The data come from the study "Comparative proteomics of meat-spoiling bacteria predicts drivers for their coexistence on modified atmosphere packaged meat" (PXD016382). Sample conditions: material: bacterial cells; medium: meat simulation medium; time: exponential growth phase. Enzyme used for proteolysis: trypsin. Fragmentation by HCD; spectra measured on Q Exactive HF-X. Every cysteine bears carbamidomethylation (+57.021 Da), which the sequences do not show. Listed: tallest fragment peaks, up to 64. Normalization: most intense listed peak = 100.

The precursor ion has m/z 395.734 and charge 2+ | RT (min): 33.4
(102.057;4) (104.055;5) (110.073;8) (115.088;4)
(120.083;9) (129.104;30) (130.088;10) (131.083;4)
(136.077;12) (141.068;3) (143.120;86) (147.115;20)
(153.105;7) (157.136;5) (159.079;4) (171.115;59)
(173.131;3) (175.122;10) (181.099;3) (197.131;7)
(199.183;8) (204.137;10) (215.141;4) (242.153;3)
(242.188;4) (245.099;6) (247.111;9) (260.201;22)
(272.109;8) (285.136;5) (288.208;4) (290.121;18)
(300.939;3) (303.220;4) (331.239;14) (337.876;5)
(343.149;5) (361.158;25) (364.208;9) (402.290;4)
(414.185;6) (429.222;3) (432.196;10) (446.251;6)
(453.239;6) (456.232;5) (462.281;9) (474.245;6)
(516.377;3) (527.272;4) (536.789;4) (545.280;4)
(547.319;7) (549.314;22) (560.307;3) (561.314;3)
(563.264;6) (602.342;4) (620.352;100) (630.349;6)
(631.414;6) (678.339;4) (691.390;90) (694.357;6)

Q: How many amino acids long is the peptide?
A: Length: 8 residues.

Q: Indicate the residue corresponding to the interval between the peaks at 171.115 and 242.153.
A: Measured gap 71.038 versus residue mass 71.037: a match to alanine (A).

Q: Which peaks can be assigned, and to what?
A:
y1 147.115
y2 260.201
y3 331.239
y4 462.281
y5 549.314
y6 620.352
y7 691.390
b2 171.115
b3 242.153
y1-H2O 129.104
y1-NH3 130.088
y2-H2O 242.188
y6-H2O 602.342
b2-H2O 153.105
a2 143.120
int. AS-CO 131.083
int. AS-H2O 141.068
int. AS 159.079
int. ASM-H2O 272.109
int. ASM 290.121
int. AASM 361.158
imm. M 104.055

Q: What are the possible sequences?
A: VAASMALK
Confidence: 99%

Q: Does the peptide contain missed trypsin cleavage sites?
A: No missed sites.